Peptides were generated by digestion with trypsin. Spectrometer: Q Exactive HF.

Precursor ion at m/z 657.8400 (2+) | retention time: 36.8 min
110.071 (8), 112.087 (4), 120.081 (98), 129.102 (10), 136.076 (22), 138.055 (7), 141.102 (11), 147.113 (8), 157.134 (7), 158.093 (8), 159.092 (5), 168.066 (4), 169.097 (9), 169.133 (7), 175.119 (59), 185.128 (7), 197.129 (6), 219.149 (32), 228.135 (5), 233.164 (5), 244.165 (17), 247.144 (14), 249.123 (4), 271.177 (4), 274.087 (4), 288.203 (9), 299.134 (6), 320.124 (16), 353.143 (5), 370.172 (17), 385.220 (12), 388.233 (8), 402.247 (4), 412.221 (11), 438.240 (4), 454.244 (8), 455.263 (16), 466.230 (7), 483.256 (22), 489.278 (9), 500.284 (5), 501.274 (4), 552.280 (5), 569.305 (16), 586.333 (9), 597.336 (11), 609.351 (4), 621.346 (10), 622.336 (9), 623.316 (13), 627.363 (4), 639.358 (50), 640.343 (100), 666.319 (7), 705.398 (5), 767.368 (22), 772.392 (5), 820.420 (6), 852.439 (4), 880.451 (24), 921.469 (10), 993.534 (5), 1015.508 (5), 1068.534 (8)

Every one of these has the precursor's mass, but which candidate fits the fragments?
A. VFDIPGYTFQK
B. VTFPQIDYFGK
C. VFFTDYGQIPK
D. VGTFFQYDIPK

C = VFFTDYGQIPK. Matched b and y ion counts: 3 for A, 1 for B, 7 for C and 3 for D.

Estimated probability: 99%
Assignments: 120.08 [Imm-F] | 219.15 [a2] | 136.08 [Imm-Y] | 244.17 [y2] | 247.14 [b2] | 129.10 [y1-H2O] | 921.47 [y8] | 147.11 [y1] | 1068.53 [y9] | 820.42 [y7] | 705.40 [y6]